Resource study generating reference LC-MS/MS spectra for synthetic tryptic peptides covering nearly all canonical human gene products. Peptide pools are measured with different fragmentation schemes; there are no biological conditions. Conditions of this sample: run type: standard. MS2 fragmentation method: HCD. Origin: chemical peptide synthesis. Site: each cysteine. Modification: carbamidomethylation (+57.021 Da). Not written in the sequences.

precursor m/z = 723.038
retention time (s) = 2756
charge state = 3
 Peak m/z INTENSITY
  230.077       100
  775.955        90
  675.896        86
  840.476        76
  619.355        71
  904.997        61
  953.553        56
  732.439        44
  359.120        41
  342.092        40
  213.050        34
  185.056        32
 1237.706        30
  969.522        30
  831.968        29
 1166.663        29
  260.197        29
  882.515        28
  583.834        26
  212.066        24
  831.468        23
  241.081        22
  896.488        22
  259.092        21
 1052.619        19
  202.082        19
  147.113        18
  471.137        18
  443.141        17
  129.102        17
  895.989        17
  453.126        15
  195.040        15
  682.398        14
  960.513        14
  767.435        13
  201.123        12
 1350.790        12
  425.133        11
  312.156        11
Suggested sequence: DNEEESLLANVASLRHELK [almost certain, 99%]
PTMs: none
Calculated mass: 2166.0917 Da
Matched intensity: 92%
Order not shown by the fragments: D1-N2, S13-L14, R15-E17
Ions assigned: 129.10 -> y1-H2O; 147.11 -> y1; 201.12 -> SL internal; 202.08 -> a2; 212.07 -> b2-H2O; 213.05 -> b2-NH3; 230.08 -> b2; 241.08 -> EE-H2O internal; 259.09 -> EE internal; 260.20 -> y2; 342.09 -> b3-NH3; 359.12 -> b3; 471.14 -> b4-NH3; 583.83 -> y10^2; 619.36 -> y11^2; 675.90 -> y12^2; 682.40 -> y5; 732.44 -> y13^2; 767.44 -> y14-NH3^2; 775.96 -> y14^2; 831.47 -> y15-H2O^2; 831.97 -> y15-NH3^2; 840.48 -> y15^2; 882.52 -> y7; 895.99 -> y16-H2O^2; 896.49 -> y16-NH3^2; 905.00 -> y16^2; 953.55 -> y8; 960.51 -> y17-H2O^2; 969.52 -> y17^2; 1052.62 -> y9; 1166.66 -> y10; 1237.71 -> y11; 1350.79 -> y12